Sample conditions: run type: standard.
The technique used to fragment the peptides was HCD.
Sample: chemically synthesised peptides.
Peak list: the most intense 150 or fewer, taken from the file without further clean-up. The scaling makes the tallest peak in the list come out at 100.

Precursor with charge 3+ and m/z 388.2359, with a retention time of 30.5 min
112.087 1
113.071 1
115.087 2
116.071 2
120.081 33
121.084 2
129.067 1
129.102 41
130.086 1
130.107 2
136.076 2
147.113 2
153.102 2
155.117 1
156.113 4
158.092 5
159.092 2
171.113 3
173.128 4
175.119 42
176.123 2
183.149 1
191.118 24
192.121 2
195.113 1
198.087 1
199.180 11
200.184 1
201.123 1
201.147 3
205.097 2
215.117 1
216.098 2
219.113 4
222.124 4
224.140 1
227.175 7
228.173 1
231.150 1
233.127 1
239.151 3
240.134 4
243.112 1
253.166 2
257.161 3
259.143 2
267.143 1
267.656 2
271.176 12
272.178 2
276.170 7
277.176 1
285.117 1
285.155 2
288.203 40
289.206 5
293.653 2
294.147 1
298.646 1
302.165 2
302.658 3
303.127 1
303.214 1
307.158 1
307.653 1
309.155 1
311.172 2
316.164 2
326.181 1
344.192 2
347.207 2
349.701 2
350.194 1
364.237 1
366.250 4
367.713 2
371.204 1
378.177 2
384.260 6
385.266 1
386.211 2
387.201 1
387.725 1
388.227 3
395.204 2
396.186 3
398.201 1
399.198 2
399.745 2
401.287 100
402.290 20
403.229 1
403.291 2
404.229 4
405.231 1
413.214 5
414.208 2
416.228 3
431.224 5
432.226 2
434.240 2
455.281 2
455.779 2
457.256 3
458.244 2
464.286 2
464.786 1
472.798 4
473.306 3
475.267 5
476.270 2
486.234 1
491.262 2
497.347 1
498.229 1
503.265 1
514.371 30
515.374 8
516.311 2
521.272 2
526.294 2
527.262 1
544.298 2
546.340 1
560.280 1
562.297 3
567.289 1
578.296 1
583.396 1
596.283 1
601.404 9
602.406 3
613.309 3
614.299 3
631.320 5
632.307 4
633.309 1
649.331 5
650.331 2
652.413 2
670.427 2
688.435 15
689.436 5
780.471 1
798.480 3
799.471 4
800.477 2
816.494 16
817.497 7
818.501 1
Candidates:
- AFKQSSILLR (confidence 0.99)
Formula: C53H91N15O14; Calculated monoisotopic mass: 1161.6870 Da; Precursor error: -1.0 ppm; Precursor neutral mass: 1161.686 Da
Ions assigned: 401.287 y3+; 175.119 y1+; 288.203 y2+; 120.081 imm. F; 514.371 y4+; 191.118 a2+; 402.290 y3+ M+1; 816.494 y7+; 688.435 y6+; 271.176 y2-NH3+; 199.180 IL-CO internal; 601.404 y5+; 515.374 y4+ M+1; 276.170 FK internal; 227.175 IL internal; 817.497 y7+ M+1; 384.260 y3-NH3+; 689.436 y6+ M+1; 289.206 y2+ M+1; 475.267 b4+; 649.331 b6+; 158.092 y1-NH3+; 631.320 b6-H2O+; 431.224 KQSS internal; 219.113 b2+; 472.798 y8++; 799.471 y7-NH3+; 404.229 FKQ internal; 632.307 b6-NH3+; 173.128 SI-CO internal; 457.256 b4-H2O+; 257.161 KQ internal; 602.406 y5+ M+1; 798.480 y7-H2O+; 201.147 y3++; 562.297 b5+; 216.098 QS internal; 121.084 imm. F M+1; 192.121 a2+ M+1; 344.192 KQS internal; 176.123 y1+ M+1; 464.286 y8-NH3++; 347.207 b3+; 458.244 b4-NH3+; 272.178 y2-NH3+ M+1; 650.331 b6+ M+1; 316.164 b6-H2O++; 491.262 FKQS internal; 670.427 y6-H2O+; 403.291 y3+ M+2; 800.477 y7-NH3+ M+1; 399.745 y7-H2O++; 432.226 KQSS internal M+1; 476.270 b4+ M+1; 198.087 QS-H2O internal; 201.123 SI internal; 303.127 QSS internal; 112.087 imm. R-NH3; 200.184 IL-CO internal M+1; 326.181 KQS-H2O internal; 285.117 QSS-H2O internal; 818.501 y7+ M+2; 385.266 y3-NH3+ M+1; 497.347 y4-NH3+; 277.176 FK internal M+1; 633.309 b6-NH3+ M+1; 405.231 FKQ internal M+1; 583.396 y5-H2O+; 464.786 y8-NH3++ M+1